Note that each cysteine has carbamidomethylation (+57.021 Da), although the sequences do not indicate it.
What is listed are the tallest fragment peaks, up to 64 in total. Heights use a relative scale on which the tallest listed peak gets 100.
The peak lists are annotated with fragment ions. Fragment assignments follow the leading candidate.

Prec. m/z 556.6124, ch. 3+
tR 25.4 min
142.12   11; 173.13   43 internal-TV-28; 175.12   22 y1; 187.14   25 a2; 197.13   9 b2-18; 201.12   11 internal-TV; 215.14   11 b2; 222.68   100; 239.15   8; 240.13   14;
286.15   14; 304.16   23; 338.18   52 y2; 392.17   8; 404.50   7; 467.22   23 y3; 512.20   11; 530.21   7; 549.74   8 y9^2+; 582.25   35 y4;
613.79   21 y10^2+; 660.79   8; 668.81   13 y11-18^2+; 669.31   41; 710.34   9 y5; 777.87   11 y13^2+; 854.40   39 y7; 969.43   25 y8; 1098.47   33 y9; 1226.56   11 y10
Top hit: ITVQKEDGSKDEYR - 99%
Modified residues: none
Calculated monoisotopic mass: 1666.8162 Da
Precursor mass error: -0.5 ppm
Intensity explained: 61%
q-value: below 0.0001

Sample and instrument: Derived from Cajanus cajan. Sample details: material: leaf. Digest: trypsin. Instrument = Q Exactive HF.